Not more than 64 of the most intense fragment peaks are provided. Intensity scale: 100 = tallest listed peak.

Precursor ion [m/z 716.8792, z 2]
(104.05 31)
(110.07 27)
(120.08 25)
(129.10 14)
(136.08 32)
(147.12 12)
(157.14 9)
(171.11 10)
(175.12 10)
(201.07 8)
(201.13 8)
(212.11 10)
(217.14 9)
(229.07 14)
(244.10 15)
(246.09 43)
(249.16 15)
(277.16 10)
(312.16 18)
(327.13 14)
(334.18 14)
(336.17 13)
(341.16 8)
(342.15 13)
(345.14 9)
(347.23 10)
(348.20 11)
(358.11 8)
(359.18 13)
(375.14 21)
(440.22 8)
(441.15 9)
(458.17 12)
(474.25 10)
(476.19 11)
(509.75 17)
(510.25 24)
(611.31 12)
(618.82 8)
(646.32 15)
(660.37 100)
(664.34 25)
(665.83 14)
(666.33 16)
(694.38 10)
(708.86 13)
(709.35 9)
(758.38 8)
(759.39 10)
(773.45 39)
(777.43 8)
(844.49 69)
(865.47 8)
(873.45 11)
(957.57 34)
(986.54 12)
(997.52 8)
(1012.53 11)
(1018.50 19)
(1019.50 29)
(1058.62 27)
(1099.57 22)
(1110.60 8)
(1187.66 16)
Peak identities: immonium M (104.05), y1-18 (129.10), y1 (147.12), int SL (201.13), b2-17 (229.07), int NE (244.10), b2 (246.09), int NET-18 (327.13), int NET (345.14), y3 (347.23), b3-17 (358.11), b3 (375.14), b4 (476.19), y6 (660.37), y7 (773.45), y8 (844.49), y9 (957.57), y10 (1058.62), y11 (1187.66)
Shortlist:
  MNETLALPTDSLK (confident, 99%)
Modified residues: none
Chemical formula: C61H105N15O22S
Cleavages seen: 8 of 12
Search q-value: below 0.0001
Precursor neutral mass: 1431.744 Da
Stretches of unproven order: M1-N2, P8-D10, S11-L12

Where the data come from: For digestion, trypsin was used. Instrument and fragmentation method: Q Exactive HF-X, HCD.